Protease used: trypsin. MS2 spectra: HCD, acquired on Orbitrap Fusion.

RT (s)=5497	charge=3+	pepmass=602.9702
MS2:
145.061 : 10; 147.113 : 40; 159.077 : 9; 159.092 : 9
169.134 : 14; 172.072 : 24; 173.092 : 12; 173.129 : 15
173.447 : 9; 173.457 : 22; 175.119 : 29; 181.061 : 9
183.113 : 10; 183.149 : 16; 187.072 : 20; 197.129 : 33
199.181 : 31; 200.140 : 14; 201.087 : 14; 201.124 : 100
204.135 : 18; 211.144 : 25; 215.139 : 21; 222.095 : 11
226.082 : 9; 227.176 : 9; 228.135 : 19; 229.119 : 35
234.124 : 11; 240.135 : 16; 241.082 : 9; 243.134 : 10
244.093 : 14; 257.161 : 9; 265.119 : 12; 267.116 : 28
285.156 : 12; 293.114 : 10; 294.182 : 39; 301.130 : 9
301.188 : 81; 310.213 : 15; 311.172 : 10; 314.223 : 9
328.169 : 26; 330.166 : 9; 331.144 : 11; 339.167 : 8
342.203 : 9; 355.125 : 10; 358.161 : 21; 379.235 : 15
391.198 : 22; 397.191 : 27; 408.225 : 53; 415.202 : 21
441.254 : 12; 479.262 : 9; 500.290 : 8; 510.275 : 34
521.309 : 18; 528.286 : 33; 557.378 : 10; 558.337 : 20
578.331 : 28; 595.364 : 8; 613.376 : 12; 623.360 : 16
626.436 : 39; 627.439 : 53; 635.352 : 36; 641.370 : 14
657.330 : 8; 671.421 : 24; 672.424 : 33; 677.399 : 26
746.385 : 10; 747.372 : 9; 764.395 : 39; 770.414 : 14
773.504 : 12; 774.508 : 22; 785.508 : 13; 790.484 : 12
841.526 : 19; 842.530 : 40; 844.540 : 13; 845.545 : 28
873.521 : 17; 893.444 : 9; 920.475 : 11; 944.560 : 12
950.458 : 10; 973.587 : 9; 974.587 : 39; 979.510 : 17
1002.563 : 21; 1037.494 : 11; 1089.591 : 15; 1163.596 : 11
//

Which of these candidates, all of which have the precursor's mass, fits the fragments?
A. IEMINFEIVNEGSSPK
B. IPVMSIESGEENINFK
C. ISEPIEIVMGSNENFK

The answer is B. Count of matched b and y ions: 2 for A, 15 for B and 5 for C.

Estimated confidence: confident
Fragment matches: 147.113 y1, 183.149 a2, 211.144 b2, 294.182 y2, 310.213 b3, 328.169 int(PVM), 330.166 int(SIE), 391.198 y3-NH3, 408.225 y3, 415.202 int(PVMS), 441.254 b4, 500.290 a5, 510.275 b5-H2O, 521.309 y4, 528.286 b5, 613.376 a6, 623.360 b6-H2O, 635.352 y5, 641.370 b6, 657.330 int(PVMSIE), 746.385 y6-H2O, 747.372 y6-NH3, 764.395 y6, 770.414 b7, 893.444 y7, 950.458 y8, 1037.494 y9